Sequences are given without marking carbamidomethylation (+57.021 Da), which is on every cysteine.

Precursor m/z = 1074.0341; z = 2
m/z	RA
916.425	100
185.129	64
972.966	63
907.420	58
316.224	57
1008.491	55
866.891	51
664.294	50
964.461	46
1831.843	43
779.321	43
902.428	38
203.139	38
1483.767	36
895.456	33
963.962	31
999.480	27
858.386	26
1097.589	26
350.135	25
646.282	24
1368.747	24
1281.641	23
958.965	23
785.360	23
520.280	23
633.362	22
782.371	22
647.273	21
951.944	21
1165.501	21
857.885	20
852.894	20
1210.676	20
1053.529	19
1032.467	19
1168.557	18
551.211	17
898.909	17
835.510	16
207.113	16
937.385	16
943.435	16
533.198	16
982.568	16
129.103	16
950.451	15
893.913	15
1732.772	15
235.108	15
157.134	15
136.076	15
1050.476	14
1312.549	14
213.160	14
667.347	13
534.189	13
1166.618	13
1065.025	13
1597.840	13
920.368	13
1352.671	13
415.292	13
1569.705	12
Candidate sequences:
1) SFDSNLDGTLDFKEYVIAL (prob. 0.99)
Calculated monoisotopic mass: 2146.0470 Da | Matched intensity: 75% | Bonds covered: 13 of 18 | Protein: Recoverin (RCVRN, P35243) | Measured neutral mass: 2146.054 Da | Order not fixed by the main ion series: S1-F2, S4-N5, G8-T9, F12-E14
Peak annotations:
| m/z | ion |
|---|---|
| 203.14 | y2 |
| 316.22 | y3 |
| 415.29 | y4 |
| 982.57 | y8 |
| 1097.59 | y9 |
| 1210.68 | y10 |
| 1368.75 | y12 |
| 1483.77 | y13 |
| 235.11 | b2 |
| 350.14 | b3 |
| 551.21 | b5 |
| 664.29 | b6 |
| 779.32 | b7 |
| 937.39 | b9 |
| 1050.48 | b10 |
| 1165.50 | b11 |
| 1569.71 | b14 |
| 785.36 | b14^2+ |
| 1732.77 | b15 |
| 866.89 | b15^2+ |
| 1831.84 | b16 |
| 916.43 | b16^2+ |
| 972.97 | b17^2+ |
| 1008.49 | b18^2+ |
| 185.13 | y2-18 |
| 533.20 | b5-18 |
| 534.19 | b5-17 |
| 646.28 | b6-18 |
| 647.27 | b6-17 |
| 920.37 | b9-17 |
| 1032.47 | b10-18 |
| 857.89 | b15-18^2+ |
| 907.42 | b16-18^2+ |
| 963.96 | b17-18^2+ |
| 964.46 | b17-17^2+ |
| 999.48 | b18-18^2+ |
| 207.11 | a2 |
| 1065.03 | parent-18^2+ |
| 213.16 | int. VI |
| 520.28 | int. KEYV |
| 136.08 | immonium Y |
| 858.39 | b15-18^2+ iso1 |

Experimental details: The sample was sourced from Homo sapiens. Fragmentation = HCD.